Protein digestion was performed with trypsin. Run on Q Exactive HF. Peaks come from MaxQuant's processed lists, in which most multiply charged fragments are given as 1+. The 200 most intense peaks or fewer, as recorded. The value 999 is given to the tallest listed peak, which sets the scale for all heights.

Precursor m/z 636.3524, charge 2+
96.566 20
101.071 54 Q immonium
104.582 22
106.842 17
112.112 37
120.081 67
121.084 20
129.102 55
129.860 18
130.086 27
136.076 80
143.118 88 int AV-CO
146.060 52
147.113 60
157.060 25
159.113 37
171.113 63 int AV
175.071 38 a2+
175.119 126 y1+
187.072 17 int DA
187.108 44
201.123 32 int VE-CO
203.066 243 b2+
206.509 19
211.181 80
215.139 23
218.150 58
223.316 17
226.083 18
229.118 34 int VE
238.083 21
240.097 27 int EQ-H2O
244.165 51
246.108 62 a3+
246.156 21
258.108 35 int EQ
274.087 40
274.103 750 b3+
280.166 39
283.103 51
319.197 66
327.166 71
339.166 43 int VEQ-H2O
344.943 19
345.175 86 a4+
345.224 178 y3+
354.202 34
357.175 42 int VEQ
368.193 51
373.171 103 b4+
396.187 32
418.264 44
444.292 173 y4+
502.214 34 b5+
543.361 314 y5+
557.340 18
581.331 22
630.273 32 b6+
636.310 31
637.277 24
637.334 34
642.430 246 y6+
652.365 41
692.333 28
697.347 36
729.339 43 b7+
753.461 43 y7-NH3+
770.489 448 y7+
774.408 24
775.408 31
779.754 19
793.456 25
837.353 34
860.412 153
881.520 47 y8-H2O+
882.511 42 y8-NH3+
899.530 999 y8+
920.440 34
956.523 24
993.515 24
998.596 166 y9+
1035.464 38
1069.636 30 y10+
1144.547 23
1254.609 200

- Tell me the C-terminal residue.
  Arginine, symbol R.

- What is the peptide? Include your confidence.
  #1 SDAVEQVVVGLR 0.99